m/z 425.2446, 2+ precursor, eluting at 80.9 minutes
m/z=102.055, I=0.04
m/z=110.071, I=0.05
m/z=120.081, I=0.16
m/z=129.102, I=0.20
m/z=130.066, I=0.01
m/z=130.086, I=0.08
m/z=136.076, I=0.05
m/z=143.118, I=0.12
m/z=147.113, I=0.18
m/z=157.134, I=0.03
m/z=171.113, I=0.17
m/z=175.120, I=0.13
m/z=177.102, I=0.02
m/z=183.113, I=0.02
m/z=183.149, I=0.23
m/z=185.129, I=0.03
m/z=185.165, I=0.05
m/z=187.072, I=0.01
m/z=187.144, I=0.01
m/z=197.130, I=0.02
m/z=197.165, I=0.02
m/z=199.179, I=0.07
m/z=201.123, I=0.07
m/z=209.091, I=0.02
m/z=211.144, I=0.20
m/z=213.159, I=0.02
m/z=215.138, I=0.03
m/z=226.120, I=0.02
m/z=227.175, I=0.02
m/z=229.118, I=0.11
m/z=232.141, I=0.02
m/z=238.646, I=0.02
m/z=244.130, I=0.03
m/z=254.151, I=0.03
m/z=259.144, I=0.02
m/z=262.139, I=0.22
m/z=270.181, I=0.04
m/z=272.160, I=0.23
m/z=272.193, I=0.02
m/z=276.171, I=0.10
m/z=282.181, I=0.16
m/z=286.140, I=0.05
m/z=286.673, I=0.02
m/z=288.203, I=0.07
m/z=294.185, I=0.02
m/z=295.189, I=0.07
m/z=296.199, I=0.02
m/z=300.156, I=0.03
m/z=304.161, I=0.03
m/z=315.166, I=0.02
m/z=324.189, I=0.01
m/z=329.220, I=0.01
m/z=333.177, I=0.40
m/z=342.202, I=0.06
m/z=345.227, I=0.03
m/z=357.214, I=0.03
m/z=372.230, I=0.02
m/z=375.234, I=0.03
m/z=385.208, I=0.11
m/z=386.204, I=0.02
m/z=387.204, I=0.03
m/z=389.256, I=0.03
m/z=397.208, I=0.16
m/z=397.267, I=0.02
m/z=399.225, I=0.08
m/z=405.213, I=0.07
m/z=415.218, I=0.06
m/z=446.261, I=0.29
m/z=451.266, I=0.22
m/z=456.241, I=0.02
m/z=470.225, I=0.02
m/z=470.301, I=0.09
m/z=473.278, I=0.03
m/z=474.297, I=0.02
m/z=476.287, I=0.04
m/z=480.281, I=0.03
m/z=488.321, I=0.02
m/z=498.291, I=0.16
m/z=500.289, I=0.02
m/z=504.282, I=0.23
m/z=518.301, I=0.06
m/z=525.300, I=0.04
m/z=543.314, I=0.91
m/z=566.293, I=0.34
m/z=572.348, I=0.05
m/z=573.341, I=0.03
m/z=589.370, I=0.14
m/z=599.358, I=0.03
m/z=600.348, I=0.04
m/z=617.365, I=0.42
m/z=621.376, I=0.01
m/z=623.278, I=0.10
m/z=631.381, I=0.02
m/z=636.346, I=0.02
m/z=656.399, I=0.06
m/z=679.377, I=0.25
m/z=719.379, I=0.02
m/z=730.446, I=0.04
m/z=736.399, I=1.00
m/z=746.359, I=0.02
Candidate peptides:
- LGLDYLR [high, 99%]
Chemical formula: C39H64N10O11; Precursor mass error: -1.1 ppm; Intensity explained: 26%; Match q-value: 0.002; Order not shown by the fragments: none
Ion assignments: y1 (175.120), y2 (288.203), y3 (451.266), y4 (566.293), y5 (679.377), y6 (736.399), b2 (171.113), b4 (399.225), y6-NH3 (719.379), a2 (143.118), internal GLD (286.140), imm Y (136.076)
Looks chimeric with: FKEVILPLADK/3 at m/z 424.92, with y1 (147.113), y2 (262.139), b2 (276.171), y3 (333.177), b3 (405.213), y4 (446.261), b4 (504.282), y5 (543.314), b5 (617.365), y6 (656.399), b6 (730.446)

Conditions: Proteolysis: trypsin. Mass spectrometer: Orbitrap Exploris 480. Fragmentation method: HCD.